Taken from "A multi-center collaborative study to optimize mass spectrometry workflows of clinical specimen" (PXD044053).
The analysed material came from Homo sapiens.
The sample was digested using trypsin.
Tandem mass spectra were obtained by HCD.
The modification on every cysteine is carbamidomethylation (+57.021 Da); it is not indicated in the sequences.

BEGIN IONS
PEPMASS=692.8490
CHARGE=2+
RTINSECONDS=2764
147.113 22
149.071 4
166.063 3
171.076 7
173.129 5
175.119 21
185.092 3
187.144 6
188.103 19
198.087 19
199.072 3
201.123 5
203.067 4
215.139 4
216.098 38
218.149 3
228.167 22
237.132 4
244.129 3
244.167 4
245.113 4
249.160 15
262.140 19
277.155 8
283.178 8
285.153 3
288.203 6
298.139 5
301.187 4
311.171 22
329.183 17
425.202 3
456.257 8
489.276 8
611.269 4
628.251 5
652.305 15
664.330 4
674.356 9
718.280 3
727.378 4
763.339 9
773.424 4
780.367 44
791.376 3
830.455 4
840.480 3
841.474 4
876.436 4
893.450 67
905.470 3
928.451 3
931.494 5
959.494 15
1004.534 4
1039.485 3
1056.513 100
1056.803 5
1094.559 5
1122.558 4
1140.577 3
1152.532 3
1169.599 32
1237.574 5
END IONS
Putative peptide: NTLYLQM[Dioxidation]NSLR, very likely
Precursor error: +1.3 ppm
Share of listed intensity explained: 67%
Bonds covered: 8 of 10
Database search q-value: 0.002
Observed mass: 1383.683 Da
Order not fixed by the main ion series: N1-T2, N8-S9
Peak assignments: {"173.129": "internal SL-28", "175.119": "y(1)", "187.144": "internal TL-28", "188.103": "a(2)", "198.087": "b(2)-18", "199.072": "b(2)-17", "201.123": "internal SL", "215.139": "internal TL", "216.098": "b(2)", "249.160": "internal LY-28", "277.155": "internal LY", "288.203": "y(2)", "301.187": "a(3)", "311.171": "b(3)-18", "329.183": "b(3)", "489.276": "y(4)", "652.305": "y(5)", "763.339": "y(6)-17", "780.367": "y(6)", "893.450": "y(7)", "1039.485": "y(8)-17", "1056.513": "y(8)", "1169.599": "y(9)"}